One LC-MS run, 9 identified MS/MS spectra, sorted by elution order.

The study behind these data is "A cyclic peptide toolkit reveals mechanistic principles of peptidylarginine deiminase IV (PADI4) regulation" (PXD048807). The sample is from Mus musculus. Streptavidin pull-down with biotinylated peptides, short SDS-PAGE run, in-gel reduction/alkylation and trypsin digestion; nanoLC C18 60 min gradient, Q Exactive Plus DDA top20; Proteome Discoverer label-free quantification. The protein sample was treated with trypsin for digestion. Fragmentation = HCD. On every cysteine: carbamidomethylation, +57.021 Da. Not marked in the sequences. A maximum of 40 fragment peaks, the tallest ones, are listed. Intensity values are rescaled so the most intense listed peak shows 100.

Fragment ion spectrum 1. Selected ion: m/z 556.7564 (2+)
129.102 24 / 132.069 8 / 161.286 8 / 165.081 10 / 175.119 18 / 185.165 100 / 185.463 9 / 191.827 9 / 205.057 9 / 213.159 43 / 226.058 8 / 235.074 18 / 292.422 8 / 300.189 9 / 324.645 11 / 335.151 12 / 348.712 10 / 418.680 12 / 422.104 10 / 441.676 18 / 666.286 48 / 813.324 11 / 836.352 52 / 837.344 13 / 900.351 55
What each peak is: 175.119 y1+ | 335.151 y2+ | 666.286 y5+ | 813.324 y6+ | 900.351 y7+ | 213.159 b2+ | 300.189 b3+ | 324.645 y5-H2O++ | 836.352 y7-CH4SO+ | 441.676 y7-H2O++ | 185.165 a2+ | 235.074 internal SM(+15.99)
Peptide matches:
#1 VLSM(+15.99)TETCR, confident, 99%

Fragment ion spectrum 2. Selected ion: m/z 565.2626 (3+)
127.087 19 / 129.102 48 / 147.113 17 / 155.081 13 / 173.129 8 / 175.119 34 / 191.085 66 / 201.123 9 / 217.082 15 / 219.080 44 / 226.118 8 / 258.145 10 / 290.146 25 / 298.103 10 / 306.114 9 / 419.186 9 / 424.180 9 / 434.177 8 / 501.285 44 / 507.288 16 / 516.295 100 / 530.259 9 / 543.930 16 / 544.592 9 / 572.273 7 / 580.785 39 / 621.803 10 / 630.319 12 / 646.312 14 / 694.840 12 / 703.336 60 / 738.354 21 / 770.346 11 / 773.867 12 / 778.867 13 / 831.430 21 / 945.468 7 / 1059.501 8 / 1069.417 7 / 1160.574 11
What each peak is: 175.119 y1+ | 290.146 y2+ | 419.186 y3+ | 646.312 y5+ | 703.336 y6+ | 831.430 y7+ | 945.468 y8+ | 1059.501 y9+ | 530.259 y9++ | 1160.574 y10+ | 580.785 y10++ | 630.319 y11++ | 694.840 y12++ | 738.354 y13++ | 773.867 y14++ | 219.080 b2+ | 306.114 b3+ | 572.273 y10-NH3++ | 621.803 y11-NH3++ | 155.081 b2-CH4SO+ | 191.085 a2+ | 543.930 p-CH4SO+++ | 173.129 internal VT-CO | 201.123 internal VT | 217.082 internal SE
Peptide matches:
#1 M(+15.99)ASEVTNNKGNLEDR, confident, 99%

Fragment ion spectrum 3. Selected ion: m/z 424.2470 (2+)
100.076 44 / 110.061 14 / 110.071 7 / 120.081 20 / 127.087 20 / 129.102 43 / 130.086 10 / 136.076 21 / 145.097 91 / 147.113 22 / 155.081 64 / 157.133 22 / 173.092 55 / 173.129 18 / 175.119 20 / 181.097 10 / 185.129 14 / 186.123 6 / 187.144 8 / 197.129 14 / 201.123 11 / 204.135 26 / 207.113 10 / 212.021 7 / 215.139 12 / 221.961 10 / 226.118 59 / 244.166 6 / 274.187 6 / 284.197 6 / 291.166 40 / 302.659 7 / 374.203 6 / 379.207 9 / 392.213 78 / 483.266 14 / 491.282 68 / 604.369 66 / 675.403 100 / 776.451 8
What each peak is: 147.113 y1+ | 204.135 y2+ | 291.166 y3+ | 392.213 y4+ | 491.282 y5+ | 604.369 y6+ | 675.403 y7+ | 776.451 y8+ | 173.092 b2+ | 129.102 y1-H2O+ | 130.086 y1-NH3+ | 186.123 y2-H2O+ | 374.203 y4-H2O+ | 155.081 b2-H2O+ | 226.118 b3-H2O+ | 145.097 a2+ | 157.133 internal AL-CO | 173.129 internal VT-CO | 185.129 internal AL | 201.123 internal VT | 284.197 internal ALV
Peptide matches:
#1 ATALVTSGK, confident, 99%

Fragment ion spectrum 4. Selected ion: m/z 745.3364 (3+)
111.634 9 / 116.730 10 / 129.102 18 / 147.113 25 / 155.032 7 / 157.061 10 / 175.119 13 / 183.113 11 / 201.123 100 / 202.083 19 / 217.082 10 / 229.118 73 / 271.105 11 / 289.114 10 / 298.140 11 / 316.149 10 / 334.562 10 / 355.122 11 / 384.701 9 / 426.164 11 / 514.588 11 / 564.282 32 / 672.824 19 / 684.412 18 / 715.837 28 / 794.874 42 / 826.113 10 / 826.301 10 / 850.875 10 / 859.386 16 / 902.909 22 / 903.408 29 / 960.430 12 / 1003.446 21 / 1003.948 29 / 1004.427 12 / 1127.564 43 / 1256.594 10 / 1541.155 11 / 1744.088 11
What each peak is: 147.113 y1+ | 684.412 y6+ | 1127.564 y10+ | 564.282 y10++ | 1256.594 y11+ | 715.837 y13++ | 794.874 y15++ | 859.386 y16++ | 902.909 y17++ | 1003.446 y19++ | 229.118 b2+ | 316.149 b3+ | 129.102 y1-H2O+ | 850.875 y16-NH3++ | 298.140 b3-H2O+ | 201.123 a2+ | 202.083 internal SN | 217.082 internal ES | 271.105 internal SNS-H2O | 289.114 internal SNS | 903.408 y17++ iso1 | 1003.948 y19++ iso1
Peptide matches:
#1 VESNSEGTSSEPCADRPNAVK, confident, 99%

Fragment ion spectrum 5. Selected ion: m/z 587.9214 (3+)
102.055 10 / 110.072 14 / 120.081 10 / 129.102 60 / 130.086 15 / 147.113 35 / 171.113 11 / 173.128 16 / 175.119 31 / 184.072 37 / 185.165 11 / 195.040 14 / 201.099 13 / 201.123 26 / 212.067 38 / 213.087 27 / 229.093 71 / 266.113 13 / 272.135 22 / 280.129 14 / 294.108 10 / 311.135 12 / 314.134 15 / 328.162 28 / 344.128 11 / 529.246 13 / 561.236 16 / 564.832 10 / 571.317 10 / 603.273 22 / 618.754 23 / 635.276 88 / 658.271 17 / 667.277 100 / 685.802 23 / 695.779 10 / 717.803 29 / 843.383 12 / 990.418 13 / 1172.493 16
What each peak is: 147.113 y1+ | 843.383 y6+ | 990.418 y7+ | 561.236 y8++ | 618.754 y9++ | 667.277 y10++ | 717.803 y11++ | 229.093 b2+ | 328.162 b3+ | 129.102 y1-H2O+ | 130.086 y1-NH3+ | 1172.493 y9-CH4SO+ | 635.276 y10-CH4SO++ | 658.271 y10-H2O++ | 685.802 y11-CH4SO++ | 212.067 b2-NH3+ | 311.135 b3-NH3+ | 201.099 a2+ | 173.128 internal VT-CO | 201.123 internal VT | 213.087 internal PD | 314.134 internal TPD | 344.128 internal PDM | 102.055 E immonium
Peptide matches:
#1 NNVTPDMM(+15.99)EEM(+15.99)YKK, fairly confident, 90%
#2 NNVTPDM(+15.99)MEEM(+15.99)YKK, doubtful, 10%
Too few site-determining ions to place the modification firmly.

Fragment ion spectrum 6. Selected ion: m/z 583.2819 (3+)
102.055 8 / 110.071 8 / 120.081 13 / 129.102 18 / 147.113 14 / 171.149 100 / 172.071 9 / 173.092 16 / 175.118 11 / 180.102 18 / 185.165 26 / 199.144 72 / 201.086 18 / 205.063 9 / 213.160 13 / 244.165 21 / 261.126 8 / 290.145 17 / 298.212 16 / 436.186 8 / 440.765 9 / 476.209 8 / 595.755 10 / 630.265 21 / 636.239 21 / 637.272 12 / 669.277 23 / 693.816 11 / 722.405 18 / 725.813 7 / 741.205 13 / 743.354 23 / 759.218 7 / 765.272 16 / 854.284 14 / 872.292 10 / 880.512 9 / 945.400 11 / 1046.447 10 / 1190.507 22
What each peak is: 147.113 y1+ | 436.186 y3+ | 630.265 y5+ | 743.354 y6+ | 945.400 y8+ | 1046.447 y9+ | 1190.507 y11+ | 595.755 y11++ | 669.277 y12++ | 725.813 y13++ | 199.144 b2+ | 298.212 b3+ | 129.102 y1-H2O+ | 637.272 y12-CH4SO++ | 693.816 y13-CH4SO++ | 171.149 a2+ | 185.165 internal VL-CO | 205.063 internal M(+15.99)G | 213.160 internal VL | 261.126 internal LM(+15.99) | 102.055 E immonium | 110.071 H immonium
Peptide matches:
#1 VVVLM(+15.99)GSTSDLGHCEK, confident, 99%

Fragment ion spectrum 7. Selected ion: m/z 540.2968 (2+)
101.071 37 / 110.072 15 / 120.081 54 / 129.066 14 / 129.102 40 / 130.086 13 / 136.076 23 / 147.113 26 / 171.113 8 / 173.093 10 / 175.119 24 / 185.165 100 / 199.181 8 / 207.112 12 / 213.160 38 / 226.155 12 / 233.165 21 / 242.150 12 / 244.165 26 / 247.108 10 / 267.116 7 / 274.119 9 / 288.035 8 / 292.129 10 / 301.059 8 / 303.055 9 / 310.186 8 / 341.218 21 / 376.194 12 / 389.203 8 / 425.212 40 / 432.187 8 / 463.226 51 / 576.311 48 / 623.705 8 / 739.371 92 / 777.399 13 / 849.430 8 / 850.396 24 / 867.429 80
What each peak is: 175.119 y1+ | 376.194 y3+ | 463.226 y4+ | 576.311 y5+ | 739.371 y6+ | 867.429 y7+ | 213.160 b2+ | 341.218 b3+ | 425.212 y7-H2O++ | 185.165 a2+ | 242.150 internal IQ | 292.129 internal QY | 101.071 Q immonium | 136.076 Y immonium
Peptide matches:
#1 VIQYLSSNR, confident, 99%

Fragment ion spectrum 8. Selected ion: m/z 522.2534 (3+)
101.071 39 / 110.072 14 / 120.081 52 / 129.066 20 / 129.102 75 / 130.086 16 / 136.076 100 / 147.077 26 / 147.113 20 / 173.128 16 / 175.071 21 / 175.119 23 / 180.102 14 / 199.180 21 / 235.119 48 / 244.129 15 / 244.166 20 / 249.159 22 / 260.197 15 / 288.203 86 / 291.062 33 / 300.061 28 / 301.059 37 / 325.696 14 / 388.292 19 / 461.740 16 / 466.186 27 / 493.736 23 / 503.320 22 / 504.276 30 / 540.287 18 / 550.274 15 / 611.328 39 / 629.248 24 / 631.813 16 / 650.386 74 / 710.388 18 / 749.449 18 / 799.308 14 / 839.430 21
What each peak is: 175.119 y1+ | 288.203 y2+ | 540.287 y4+ | 611.328 y5+ | 710.388 y6+ | 839.430 y7+ | 493.736 y8++ | 550.274 y9++ | 631.813 y10++ | 175.071 b2+ | 466.186 b4+ | 461.740 y8-CH4SO++ | 147.077 a2+ | 101.071 Q immonium | 110.072 H immonium | 136.076 Y immonium
Peptide matches:
#1 SSQYLM(+15.99)EVAHDLR, confident, 99%

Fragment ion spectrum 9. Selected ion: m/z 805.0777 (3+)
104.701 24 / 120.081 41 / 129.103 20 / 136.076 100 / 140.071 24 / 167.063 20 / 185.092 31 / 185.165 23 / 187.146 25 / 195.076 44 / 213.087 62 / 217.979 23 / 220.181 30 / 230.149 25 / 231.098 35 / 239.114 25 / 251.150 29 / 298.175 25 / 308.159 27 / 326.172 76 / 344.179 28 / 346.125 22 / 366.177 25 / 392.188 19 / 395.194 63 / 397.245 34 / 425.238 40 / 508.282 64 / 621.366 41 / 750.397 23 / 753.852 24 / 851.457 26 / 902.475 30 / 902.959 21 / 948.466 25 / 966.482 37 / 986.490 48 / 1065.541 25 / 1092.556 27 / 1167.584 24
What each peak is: 395.194 y3+ | 508.282 y4+ | 621.366 y5+ | 750.397 y6+ | 851.457 y7+ | 966.482 y8+ | 1065.541 y9+ | 231.098 b2+ | 344.179 b3+ | 129.103 y1-H2O+ | 230.149 y2-H2O+ | 948.466 y8-H2O+ | 213.087 b2-H2O+ | 326.172 b3-H2O+ | 425.238 b4-H2O+ | 1167.584 b10-H2O+ | 239.114 internal TH | 251.150 internal HL | 346.125 internal DTE | 366.177 internal HLD | 136.076 Y immonium
Peptide matches:
#1 ETLVYLTHLDYVDTEIIM(+15.99)TK, fairly confident, 90%